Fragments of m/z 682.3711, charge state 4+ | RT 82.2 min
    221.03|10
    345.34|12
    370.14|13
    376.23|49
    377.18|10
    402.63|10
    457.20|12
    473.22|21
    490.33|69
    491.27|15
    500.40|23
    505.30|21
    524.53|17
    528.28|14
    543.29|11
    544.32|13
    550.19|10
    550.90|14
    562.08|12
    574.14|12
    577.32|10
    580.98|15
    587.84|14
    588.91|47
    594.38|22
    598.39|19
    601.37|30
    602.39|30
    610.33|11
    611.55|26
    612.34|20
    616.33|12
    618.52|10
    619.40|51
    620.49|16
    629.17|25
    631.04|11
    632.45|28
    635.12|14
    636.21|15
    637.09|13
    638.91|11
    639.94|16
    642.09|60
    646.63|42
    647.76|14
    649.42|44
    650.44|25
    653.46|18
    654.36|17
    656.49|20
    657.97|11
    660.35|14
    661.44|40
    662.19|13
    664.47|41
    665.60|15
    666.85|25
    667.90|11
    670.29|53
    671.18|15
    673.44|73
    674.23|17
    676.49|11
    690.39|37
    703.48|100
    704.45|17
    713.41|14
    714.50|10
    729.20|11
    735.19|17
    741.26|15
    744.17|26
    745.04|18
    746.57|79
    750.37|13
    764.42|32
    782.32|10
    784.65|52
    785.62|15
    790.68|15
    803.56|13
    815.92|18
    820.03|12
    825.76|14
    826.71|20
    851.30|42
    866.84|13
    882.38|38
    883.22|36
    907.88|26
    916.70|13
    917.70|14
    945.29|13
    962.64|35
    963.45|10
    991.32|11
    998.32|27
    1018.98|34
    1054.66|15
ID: K(+229.16)VDK(+229.16)NDEAEYIC(+57.02)IAENK(+229.16)
Probability: 60%
Lower-ranked matches: (+229.16)-KVDK(+229.16)NDEAEYIC(+57.02)IAENK(+229.16) [35%]
Protein: Neural cell adhesion molecule 1 (NCAM1, P13591) | Residues: 276-292 | Organism: Homo sapiens
Interpreted peaks under the best match: 376.23 -> y(1), 377.18 -> y(1) isotope, 457.20 -> b(2), 490.33 -> y(2), 491.27 -> y(2) isotope, 544.32 -> a(3), 588.91 -> b(11)(3+), 619.40 -> y(3), 642.09 -> b(12)(3+), 690.39 -> y(4), 703.48 -> b(14)(3+), 746.57 -> b(15)(3+), 803.56 -> y(5), 882.38 -> b(11)(2+), 962.64 -> b(12)(2+), 1018.98 -> b(13)(2+), 1054.66 -> b(14)(2+)

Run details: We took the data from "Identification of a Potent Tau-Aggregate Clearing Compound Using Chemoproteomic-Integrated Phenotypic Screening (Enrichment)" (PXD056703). The biological source of the sample is Homo sapiens. Conditions of this sample: strain: SH-SY5Y; material: cell lysate; extract: streptavidin enrichment of probe-labelled proteins. Protease: trypsin. Instrument and fragmentation method: Orbitrap Fusion Lumos, CID. Fragments were measured at unit resolution, so match them within 0.5 m/z.